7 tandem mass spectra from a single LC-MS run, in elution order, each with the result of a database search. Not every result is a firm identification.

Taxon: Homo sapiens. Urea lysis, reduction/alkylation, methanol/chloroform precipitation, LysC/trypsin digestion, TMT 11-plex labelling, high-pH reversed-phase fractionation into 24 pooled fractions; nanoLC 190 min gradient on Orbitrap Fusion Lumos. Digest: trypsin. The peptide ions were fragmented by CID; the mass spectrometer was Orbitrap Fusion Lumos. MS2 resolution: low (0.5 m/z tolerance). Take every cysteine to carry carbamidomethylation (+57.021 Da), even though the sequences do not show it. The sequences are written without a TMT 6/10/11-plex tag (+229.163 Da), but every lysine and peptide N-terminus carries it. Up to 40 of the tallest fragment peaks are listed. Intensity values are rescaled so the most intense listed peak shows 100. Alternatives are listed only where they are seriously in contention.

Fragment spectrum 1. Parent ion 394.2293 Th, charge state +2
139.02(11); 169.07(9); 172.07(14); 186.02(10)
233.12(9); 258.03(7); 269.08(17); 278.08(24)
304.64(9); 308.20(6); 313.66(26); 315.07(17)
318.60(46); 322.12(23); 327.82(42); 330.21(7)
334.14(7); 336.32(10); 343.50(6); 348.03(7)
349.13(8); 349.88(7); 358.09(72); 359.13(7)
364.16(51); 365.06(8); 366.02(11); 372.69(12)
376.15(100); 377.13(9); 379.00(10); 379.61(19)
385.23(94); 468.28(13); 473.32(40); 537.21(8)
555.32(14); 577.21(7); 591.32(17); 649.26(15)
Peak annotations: -
Candidates: unknown
Observed mass: 786.444 Da

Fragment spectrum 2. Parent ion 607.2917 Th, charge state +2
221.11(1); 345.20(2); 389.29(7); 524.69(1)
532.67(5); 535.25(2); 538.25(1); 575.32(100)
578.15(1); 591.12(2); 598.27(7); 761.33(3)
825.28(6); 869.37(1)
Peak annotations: {"345.20": "b1", "389.29": "y3", "598.27": "p-H2O(2+)", "825.28": "b5"}
Candidates: {"DMM[+15.9949]SDLTR": "50%", "DM[+15.9949]MSDLTR": "40%"}
Positional isomers that this scan does not fully resolve.
Protein's organism: Homo sapiens; Observed mass: 1212.569 Da

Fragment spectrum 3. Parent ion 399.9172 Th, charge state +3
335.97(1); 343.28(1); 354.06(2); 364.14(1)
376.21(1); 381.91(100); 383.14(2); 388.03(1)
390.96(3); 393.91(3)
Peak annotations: -
Candidates: no peptide assigned
Observed mass: 1196.730 Da

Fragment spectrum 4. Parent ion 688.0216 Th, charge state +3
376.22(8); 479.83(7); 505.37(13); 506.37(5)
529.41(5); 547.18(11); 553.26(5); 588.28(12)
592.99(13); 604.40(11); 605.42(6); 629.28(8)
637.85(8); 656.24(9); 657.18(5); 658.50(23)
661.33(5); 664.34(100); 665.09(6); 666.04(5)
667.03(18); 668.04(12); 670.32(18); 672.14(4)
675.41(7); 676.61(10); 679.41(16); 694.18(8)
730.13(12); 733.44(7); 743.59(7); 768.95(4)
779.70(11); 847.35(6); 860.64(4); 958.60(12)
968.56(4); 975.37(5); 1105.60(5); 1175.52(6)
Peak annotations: -
Candidates: unassigned
Observed mass: 2061.043 Da

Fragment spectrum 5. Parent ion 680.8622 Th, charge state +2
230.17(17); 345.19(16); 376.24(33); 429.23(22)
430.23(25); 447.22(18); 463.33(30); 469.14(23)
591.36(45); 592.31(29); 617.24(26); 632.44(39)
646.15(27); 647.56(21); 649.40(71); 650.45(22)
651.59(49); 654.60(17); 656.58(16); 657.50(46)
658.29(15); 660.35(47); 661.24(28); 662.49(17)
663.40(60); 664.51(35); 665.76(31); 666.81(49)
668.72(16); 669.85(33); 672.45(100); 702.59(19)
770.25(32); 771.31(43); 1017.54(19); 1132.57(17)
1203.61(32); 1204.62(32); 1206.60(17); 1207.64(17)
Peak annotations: {"345.19": "b1", "376.24": "y1", "591.36": "y4", "770.25": "b4"}
Candidates: {"DFYDSAGK": "25%"}
Observed mass: 1359.710 Da

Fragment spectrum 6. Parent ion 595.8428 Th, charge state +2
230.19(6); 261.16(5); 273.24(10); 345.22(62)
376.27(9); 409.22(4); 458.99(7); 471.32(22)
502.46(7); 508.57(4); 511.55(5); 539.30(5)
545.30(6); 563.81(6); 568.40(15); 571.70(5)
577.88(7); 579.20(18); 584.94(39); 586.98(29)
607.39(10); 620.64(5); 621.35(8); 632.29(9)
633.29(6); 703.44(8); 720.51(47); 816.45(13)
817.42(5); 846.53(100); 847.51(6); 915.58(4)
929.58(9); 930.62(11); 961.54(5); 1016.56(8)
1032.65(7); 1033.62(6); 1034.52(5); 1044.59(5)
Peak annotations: -
Candidates: no peptide assigned
Observed mass: 1189.671 Da

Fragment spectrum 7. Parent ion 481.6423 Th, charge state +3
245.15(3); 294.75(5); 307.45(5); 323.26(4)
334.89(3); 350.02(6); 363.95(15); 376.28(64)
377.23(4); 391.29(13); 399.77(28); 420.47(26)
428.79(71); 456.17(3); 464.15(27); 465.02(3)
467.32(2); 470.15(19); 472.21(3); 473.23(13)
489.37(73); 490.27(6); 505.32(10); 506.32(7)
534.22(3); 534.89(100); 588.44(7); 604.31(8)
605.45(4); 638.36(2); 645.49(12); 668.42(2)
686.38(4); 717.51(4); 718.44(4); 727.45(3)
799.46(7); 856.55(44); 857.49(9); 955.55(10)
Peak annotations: {"376.28": "y1", "377.23": "y1 M+1", "399.77": "b5(2+)", "428.79": "y5(2+)", "489.37": "y2", "490.27": "y2 M+1", "588.44": "b3", "645.49": "y3"}
Candidates: {"QTEPIRIK": "50%"}
Observed mass: 1441.905 Da